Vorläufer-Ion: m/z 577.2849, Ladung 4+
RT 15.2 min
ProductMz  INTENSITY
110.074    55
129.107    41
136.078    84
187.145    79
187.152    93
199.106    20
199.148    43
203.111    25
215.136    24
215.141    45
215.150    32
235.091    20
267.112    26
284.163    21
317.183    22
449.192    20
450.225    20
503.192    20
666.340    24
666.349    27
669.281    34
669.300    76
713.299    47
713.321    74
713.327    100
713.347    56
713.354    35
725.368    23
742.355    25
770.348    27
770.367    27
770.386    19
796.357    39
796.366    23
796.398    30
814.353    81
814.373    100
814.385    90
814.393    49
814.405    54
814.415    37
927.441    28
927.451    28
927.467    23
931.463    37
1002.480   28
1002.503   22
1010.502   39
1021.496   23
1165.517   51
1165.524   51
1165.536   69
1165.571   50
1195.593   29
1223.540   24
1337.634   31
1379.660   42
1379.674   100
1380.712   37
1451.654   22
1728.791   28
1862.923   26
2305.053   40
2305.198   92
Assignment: TPRENDTITIYSTINHSKES
Estimated confidence: 0.90
Monoisotopic mass: 2305.1186 Da; Backbone bonds with an ion: 9 of 19; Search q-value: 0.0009; From protein: SLAM family member 6 (SLAMF6, Q96DU3); Species: Homo sapiens; Measured neutral mass: 2305.110 Da; Order not fixed by the main ion series: T1-P2, R3-D6, T9-I10, S12-T13, I14-H16, S17-K18, E19-S20
What each peak is:
235.091: y(2)
450.225: y(4)
814.405: y(7)
1002.480: y(9)
1165.536: y(10)
1379.674: y(12)
199.106: b(2)
713.321: b(6)
814.373: b(7)
927.451: b(8)
796.398: y(7)-H2O
796.357: b(7)-H2O
1010.502: b(9)-H2O
110.074: imm. H
136.078: imm. Y

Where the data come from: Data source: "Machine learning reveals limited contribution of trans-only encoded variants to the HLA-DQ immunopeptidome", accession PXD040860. Sample: Homo sapiens. Protease digestion: not performed. Source instrument: TripleTOF 5600.